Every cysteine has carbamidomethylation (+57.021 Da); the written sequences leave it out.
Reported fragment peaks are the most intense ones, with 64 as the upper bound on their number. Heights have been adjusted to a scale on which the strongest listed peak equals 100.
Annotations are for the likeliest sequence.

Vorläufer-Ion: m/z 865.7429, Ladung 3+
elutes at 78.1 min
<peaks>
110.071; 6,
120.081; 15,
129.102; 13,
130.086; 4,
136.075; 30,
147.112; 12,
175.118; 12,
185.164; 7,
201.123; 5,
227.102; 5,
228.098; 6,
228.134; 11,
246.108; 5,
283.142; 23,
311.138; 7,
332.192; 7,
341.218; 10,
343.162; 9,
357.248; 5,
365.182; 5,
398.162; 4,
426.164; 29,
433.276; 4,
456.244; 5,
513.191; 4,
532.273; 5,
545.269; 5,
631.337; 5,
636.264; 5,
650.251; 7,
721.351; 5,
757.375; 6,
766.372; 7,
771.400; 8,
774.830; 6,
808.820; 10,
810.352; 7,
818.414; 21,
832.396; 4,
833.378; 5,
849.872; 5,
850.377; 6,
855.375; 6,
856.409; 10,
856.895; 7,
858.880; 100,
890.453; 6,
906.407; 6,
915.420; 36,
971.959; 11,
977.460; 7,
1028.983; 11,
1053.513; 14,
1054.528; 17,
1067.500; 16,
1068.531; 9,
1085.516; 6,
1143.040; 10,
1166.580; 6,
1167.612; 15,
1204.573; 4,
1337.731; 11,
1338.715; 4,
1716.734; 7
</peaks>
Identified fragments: y16++ 858.880 | y17++ 915.420 | imm Y 136.075 | b3 426.164 | a2 283.142 | y10 1067.500 | imm F 120.081 | y1-H2O 129.102 | y1 147.112 | int LN 228.134 | y19++ 1028.983 | y18++ 971.959 | y21++ 1143.040 | int LNL 341.218 | int DLN 343.162 | b2 311.138 | y15++ 810.352 | y16 1716.734 | y3 332.192 | int PANDDH 650.251 | b6 766.372 | b15++ 856.895 | y16-NH3++ 850.377 | imm H 110.071 | y20++ 1085.516 | y17-H2O++ 906.407 | y14++ 774.830 | y6 631.337 | y16-H2O++ 849.872 | b5-NH3 636.264 | int DLNL 456.244 | y5 532.273 | y1-NH3 130.086 | y11 1204.573 | int PANDD 513.191
Best match: YFDLNLLPANDDHPSHDVAEGQK
Conf.: firm, 99%
Alternative assignments: n/a
Error: +1.2 ppm
Bond coverage: 15 of 22
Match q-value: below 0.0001
Protein match: Uncharacterized protein (AXG93_458s1040, A0A176VXB4)
Organism: Marchantia polymorpha
Neutral mass: 2594.207 Da
Order not shown by the fragments: Y1-F2, N10-D12, P14-S15, H16-D17, A19-E20, G21-Q22

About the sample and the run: Sampled organism(s): Marchantia polymorpha. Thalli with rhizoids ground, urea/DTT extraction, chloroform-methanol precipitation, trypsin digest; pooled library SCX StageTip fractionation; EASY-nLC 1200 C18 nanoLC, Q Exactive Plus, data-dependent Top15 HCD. Sample details: run type: fraction series; material: thallus with rhizoids; pooled conditions: Tak-1, Tak-2, Mpfer-1, Mpmri-1; extract: strong cation exchange fractionation; fraction: SCX fraction 8. Digested with trypsin. Instrument and fragmentation method: Q Exactive Plus, HCD.